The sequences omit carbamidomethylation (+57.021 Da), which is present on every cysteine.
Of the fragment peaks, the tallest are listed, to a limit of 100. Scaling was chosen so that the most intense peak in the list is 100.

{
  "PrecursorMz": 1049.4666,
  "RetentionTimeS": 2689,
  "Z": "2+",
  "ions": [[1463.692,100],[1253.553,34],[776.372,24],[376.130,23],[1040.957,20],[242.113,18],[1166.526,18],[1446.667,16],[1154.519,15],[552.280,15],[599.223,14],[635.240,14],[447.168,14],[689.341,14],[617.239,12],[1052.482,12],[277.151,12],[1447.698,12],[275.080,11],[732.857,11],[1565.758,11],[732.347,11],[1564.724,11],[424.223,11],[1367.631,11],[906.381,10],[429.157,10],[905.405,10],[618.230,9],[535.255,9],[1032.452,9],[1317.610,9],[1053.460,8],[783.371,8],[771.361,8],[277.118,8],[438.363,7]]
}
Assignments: 1463.692 y(12), 1253.553 y(10), 776.372 y(6), 376.130 int. CNT, 1040.957 parent-NH3^2, 242.113 b(3)-H2O, 1166.526 y(9), 1446.667 y(12)-NH3, 552.280 y(4), 635.240 b(6), 447.168 int. TACN, 689.341 y(5), 617.239 b(6)-H2O, 1052.482 y(8), 275.080 int. CN, 732.347 y(12)^2, 1564.724 y(13), 424.223 y(3), 905.405 y(7), 618.230 b(6)-NH3, 535.255 y(4)-NH3, 277.118 int. FE
Sequences that fit: {"STACNTPLSNFESHQNYK": "99%"}
Calculated mass: 2096.9222 Da; Precursor mass error: -1.7 ppm; Protein: Isoleucine--tRNA ligase, cytoplasmic (IARS1, P41252); Measured neutral mass: 2096.919 Da; Residues the ladder does not order: S1-N5, P7-L8, N16-K18

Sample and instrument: Sampled organism(s): Homo sapiens. Experimental condition: material: retinal pigment epithelium, organelle-enriched fraction; clinical group: early AMD (Minnesota Grading System stage 2). Digestion of the proteins employed trypsin. Instrument: Orbitrap Fusion Lumos.